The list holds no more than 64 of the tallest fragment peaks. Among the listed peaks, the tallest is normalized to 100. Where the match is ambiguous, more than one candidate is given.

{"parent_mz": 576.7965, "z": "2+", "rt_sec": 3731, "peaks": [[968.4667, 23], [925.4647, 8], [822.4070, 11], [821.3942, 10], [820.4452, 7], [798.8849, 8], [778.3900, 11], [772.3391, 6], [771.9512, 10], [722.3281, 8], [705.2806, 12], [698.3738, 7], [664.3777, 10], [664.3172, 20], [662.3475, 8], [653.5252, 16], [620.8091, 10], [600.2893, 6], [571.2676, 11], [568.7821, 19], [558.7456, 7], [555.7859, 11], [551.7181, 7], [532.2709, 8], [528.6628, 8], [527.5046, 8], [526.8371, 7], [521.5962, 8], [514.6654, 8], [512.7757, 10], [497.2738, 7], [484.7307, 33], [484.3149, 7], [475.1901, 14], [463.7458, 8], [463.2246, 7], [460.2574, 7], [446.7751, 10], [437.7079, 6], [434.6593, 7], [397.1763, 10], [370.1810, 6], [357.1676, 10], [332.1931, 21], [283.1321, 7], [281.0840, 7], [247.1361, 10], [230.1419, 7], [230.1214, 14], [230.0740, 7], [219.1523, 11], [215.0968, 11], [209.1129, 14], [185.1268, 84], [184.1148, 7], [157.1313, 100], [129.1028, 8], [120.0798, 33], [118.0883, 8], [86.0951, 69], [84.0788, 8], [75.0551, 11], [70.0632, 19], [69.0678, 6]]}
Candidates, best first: unknown
Observed mass: 1151.578 Da

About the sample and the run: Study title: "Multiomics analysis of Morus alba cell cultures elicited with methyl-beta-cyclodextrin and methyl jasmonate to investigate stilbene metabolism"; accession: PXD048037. Sample origin: Morus alba. The sample: material: suspension culture cells; extract: total protein, phenol extraction, tryptic digest. The sample was digested using trypsin. Instrument: 6550 iFunnel Q-TOF LC/MS; fragmentation: CID.